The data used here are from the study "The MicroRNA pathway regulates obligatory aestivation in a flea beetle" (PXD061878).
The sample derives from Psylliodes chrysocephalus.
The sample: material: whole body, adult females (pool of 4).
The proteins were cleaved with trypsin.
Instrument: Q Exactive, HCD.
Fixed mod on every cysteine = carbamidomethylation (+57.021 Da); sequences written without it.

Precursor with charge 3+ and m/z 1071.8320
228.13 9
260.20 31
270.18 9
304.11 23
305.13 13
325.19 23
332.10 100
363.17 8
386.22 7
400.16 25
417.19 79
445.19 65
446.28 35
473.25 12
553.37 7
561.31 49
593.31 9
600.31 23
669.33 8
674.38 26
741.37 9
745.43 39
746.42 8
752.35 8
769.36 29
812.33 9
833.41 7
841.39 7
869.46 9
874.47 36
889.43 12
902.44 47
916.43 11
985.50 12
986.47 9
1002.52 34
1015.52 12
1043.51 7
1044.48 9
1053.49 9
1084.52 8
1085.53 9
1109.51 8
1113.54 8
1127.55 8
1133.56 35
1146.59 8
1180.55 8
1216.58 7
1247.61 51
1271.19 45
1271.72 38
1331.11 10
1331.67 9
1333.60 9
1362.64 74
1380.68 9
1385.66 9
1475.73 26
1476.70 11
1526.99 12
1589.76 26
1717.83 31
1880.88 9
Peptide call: GCNIPNIFQSMAYGANLDNMQEALDWLK
Assignment confidence: 99%
Mods: only the fixed ones | Precursor mass error: +0.4 ppm | Explained intensity: 68% | Cleavages seen: 19 of 27 | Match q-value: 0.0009 | Protein: Aldehyde dehydrogenase domain-containing protein (PSYICH_LOCUS13469, A0A9P0GKT8) | Location: 9-36 | Organism: Psylliodes chrysocephalus | Measured neutral mass: 3212.474 Da
Assigned peaks: b3 = 332.10 | a4 = 417.19 | y11 = 1362.64 | b4 = 445.19 | y10 = 1247.61 | y4 = 561.31 | y6 = 745.43 | y7 = 874.47 | y3 = 446.28 | y9 = 1133.56 | y8 = 1002.52 | y2 = 260.20 | y15 = 1717.83 | b7 = 769.36 | y13 = 1589.76 | y5 = 674.38 | y12 = 1475.73 | int(NIP) = 325.19 | int(PNIFQ) = 600.31 | a3 = 304.11 | y8-NH3 = 985.50 | b8 = 916.43 | b9 = 1044.48 | a7 = 741.37 | b12 = 1333.60 | int(NI) = 228.13 | y16 = 1880.88 | int(FQS) = 363.17 | b7-NH3 = 752.35